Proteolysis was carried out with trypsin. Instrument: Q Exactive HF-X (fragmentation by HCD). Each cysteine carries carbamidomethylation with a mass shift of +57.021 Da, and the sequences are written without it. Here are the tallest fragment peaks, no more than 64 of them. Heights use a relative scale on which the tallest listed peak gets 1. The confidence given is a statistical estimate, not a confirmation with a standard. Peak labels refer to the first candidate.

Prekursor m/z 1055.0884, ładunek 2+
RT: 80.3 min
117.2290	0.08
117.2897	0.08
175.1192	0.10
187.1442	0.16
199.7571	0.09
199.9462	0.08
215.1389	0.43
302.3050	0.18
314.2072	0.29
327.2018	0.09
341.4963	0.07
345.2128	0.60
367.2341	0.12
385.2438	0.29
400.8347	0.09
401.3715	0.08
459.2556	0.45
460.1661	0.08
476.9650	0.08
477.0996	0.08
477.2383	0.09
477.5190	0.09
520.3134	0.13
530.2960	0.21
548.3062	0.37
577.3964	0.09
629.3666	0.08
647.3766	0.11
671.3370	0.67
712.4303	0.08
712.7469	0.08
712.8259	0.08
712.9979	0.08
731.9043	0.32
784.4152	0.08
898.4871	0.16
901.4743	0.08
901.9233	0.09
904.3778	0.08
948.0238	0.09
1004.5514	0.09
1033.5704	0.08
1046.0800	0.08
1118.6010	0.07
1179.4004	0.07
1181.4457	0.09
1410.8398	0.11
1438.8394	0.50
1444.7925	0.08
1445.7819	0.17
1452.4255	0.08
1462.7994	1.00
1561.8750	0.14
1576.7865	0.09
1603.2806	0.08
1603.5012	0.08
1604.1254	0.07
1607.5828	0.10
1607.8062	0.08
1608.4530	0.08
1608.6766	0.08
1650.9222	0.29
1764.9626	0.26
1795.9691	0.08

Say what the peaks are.
a2 187.14
b2 215.14
b3 314.21
y3-H2O 327.20
y3 345.21
b4-H2O 367.23
b4 385.24
y4 459.26
a5 520.31
b5-H2O 530.30
b5 548.31
b6-H2O 629.37
b6 647.38
y6 671.34
y13++ 731.90
y7 784.42
y16++ 898.49
y17++ 948.02
parent-H2O++ 1046.08
a13 1410.84
b13 1438.84
y13-H2O 1444.79
y13-NH3 1445.78
y13 1462.80
y14 1561.88
b15 1650.92
b16 1764.96
y16 1795.97

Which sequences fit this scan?
TLVAYVPQRPSLLPDNPTK - 99%

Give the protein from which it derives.
Multidrug/pheromone exporter, ABC superfamily (A0A0F7SQF8), residues 82 to 100.

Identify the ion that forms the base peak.
That's y13 at m/z 1462.7994, in other words the last 13 residues (PQRPSLLPDNPTK), charge 1+.